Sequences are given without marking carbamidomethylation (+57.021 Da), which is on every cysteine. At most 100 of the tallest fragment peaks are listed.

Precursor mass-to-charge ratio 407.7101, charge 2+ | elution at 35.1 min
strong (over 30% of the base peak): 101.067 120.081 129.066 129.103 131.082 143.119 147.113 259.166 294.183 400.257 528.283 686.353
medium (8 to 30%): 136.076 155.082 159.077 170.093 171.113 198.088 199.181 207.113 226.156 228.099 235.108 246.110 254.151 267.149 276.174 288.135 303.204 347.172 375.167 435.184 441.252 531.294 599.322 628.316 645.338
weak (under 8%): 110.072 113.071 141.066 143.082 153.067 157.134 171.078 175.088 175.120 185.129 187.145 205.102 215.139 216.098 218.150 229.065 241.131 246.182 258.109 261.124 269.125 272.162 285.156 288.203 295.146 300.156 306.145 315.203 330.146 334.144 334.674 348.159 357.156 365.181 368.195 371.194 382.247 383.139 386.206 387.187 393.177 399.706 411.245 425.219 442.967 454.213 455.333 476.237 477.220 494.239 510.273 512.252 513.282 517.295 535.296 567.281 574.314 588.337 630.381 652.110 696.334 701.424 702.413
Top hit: GASASFFK [99%]
Modified residues: none; Chemical formula: C38H55N9O11; Monoisotopic mass: 813.4021 Da; Mass error: +4.3 ppm; Matched intensity: 41%; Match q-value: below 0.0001; Protein: phenylalanine--tRNA ligase (pheS, A0A0B7GVG9); Measured neutral mass: 813.406 Da; Order not shown by the fragments: G1-A2
Fragment ions: 147.113 -> y1, 294.183 -> y2, 441.252 -> y3, 528.283 -> y4, 599.322 -> y5, 686.353 -> y6, 129.066 -> b2, 216.098 -> b3, 129.103 -> y1-18, 276.174 -> y2-18, 510.273 -> y4-18, 334.674 -> y6-18(2+), 198.088 -> b3-18, 269.125 -> b4-18, 228.099 -> int SAS-18, 246.110 -> int SAS, 288.135 -> int ASF-18, 306.145 -> int ASF, 393.177 -> int SASF, 120.081 -> immonium F
Probable co-eluting peptide: GLNMPGVK, 2+, precursor 408.23. Ions: 171.113 -> b2, 246.182 -> y2, 285.156 -> b3, 303.204 -> y3, 400.257 -> y4, 531.294 -> y5, 645.338 -> y6

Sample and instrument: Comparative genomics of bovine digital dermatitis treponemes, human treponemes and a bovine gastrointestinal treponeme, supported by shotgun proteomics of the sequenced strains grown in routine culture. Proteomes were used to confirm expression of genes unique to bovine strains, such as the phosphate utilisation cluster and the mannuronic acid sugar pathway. The sample: material: cell pellet. Enzymatic digestion was performed using trypsin. Data acquired on Q Exactive.